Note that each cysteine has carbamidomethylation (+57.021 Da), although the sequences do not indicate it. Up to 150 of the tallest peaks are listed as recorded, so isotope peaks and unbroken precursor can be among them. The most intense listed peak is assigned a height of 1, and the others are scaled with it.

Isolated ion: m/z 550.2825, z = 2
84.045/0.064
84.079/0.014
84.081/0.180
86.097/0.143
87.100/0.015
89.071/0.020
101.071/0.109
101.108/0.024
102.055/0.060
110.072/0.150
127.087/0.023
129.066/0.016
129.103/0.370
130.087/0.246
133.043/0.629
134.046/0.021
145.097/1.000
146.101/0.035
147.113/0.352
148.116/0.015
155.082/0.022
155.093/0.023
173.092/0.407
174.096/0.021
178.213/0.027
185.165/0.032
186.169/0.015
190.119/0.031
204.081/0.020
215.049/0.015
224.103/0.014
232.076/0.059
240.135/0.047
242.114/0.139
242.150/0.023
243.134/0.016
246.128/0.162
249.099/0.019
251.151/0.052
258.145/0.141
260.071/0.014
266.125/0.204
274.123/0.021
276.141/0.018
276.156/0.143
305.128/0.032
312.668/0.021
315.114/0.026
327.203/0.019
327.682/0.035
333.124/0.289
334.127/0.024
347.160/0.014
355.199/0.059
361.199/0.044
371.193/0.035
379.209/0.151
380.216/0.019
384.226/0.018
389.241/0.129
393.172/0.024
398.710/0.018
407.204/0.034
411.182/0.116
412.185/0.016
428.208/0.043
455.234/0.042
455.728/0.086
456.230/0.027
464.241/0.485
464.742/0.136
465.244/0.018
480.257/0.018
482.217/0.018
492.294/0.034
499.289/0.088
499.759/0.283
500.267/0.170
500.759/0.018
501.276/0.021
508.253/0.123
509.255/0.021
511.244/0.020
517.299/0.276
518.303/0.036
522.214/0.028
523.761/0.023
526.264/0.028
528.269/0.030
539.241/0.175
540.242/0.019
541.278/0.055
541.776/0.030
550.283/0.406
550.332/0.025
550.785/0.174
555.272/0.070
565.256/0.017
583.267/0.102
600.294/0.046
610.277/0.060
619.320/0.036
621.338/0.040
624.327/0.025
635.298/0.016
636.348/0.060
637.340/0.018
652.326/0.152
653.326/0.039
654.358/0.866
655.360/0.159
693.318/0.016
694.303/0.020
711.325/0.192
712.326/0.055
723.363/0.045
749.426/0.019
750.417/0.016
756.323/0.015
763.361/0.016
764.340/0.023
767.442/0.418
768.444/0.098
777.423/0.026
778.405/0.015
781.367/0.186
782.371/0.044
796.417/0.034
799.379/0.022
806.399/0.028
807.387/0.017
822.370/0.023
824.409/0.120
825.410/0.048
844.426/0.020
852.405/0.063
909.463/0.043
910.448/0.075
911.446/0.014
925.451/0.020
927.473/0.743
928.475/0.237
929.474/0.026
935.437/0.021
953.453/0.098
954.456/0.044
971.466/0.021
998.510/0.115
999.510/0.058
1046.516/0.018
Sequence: TACIHQLEK (confidence 99%)
Calculated monoisotopic mass: 1098.5492 Da; Mass error: +1.2 ppm; Observed mass: 1098.550 Da
Peak labels: 147.113: y1 +K, 276.156: y2 +E, 389.241: y3 +L, 517.299: y4 +Q, 654.358: y5 +H, 327.682: y5^2+, 767.442: y6 +I, 384.226: y6^2+, 927.473: y7 +C, 464.241: y7^2+, 998.510: y8 +A, 499.759: y8^2+, 173.092: b2 +TA, 333.124: b3 +C, 583.267: b5 +IH, 711.325: b6 +Q, 824.409: b7 +L, 953.453: b8 +E, 129.103: y1-H2O, 130.087: y1-NH3, 258.145: y2-H2O, 499.289: y4-H2O, 500.267: y4-NH3, 636.348: y5-H2O, 749.426: y6-H2O, 750.417: y6-NH3, 909.463: y7-H2O, 910.448: y7-NH3, 455.234: y7-H2O^2+, 455.728: y7-NH3^2+, 155.082: b2-H2O, 315.114: b3-H2O, 565.256: b5-H2O, 693.318: b6-H2O, 694.303: b6-NH3, 347.160: b6-H2O^2+, 806.399: b7-H2O, 807.387: b7-NH3, 935.437: b8-H2O, 145.097: a2, 305.128: a3, 555.272: a5, 796.417: a7, 925.451: a8, 541.278: p-H2O^2+, 550.283: p^2+, 204.081: internal-AC-CO, 232.076: internal-AC, 242.150: internal-QL, 243.134: internal-LE, 246.128: internal-CI-CO, 251.151: internal-IH, 266.125: internal-HQ, 274.123: internal-CI, 371.193: internal-QLE, 379.209: internal-IHQ, 411.182: internal-CIH, 482.217: internal-ACIH, 492.294: internal-IHQL, 508.253: internal-HQLE, 539.241: internal-CIHQ, 84.045: Imm-E-H2O, 84.081: Imm-K-NH3, 86.097: Imm-L/I, 101.071: Imm-Q, 101.108: Imm-K, 102.055: Imm-E, 110.072: Imm-H, 133.043: Imm-C(cam), 87.100: Imm-L/I 13C, 134.046: Imm-C(cam) 13C, 146.101: a2 13C, 148.116: y1 13C, 174.096: b2 13C, 334.127: b3 13C, 380.216: internal-IHQ 13C, 412.185: internal-CIH 13C, 456.230: y7-NH3^2+ 13C, 464.742: y7^2+ 13C, 465.244: y7^2+ 13C2, 501.276: y4-NH3 13C, 509.255: internal-HQLE 13C, 518.303: y4 13C, 540.242: internal-CIHQ 13C, 541.776: p-H2O^2+ 13C, 550.785: p^2+ 13C, 637.340: y5-H2O 13C, 655.360: y5 13C, 712.326: b6 13C, 768.444: y6 13C, 825.410: b7 13C, 911.446: y7-NH3 13C, 928.475: y7 13C, 929.474: y7 13C2, 954.456: b8 13C, 999.510: y8 13C

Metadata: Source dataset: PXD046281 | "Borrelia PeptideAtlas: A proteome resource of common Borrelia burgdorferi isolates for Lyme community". Organism(s): Borreliella burgdorferi. Conditions of this sample: run type: fraction series; strain: B31-5A4; extract: total proteome, high pH reversed-phase fractionation; fraction: fraction 11.